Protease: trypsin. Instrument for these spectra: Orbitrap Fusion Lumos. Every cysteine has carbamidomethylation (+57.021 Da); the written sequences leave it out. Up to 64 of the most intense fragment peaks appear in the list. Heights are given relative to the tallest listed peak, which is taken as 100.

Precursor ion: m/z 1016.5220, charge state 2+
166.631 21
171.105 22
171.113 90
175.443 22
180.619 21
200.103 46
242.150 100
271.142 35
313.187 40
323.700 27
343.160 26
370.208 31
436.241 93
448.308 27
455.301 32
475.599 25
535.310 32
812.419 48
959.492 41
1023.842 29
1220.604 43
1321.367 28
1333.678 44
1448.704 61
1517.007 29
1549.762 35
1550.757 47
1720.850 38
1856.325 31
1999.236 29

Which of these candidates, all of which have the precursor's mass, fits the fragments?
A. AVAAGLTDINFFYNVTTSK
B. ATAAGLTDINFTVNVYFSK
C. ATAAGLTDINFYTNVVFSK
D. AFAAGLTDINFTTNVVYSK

Candidate A: AVAAGLTDINFFYNVTTSK. Matching the b and y ions to the spectrum gives 12 for A, 0 for B, 0 for C and 0 for D.

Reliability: confident, 99%
Fragment annotation:
436.241  y4
535.310  y5
812.419  y7
959.492  y8
1220.604  y10
1333.678  y11
1448.704  y12
1549.762  y13
171.113  b2
242.150  b3
313.187  b4
370.208  b5
200.103  internal-AAG
343.160  internal-DIN
1550.757  y13 13C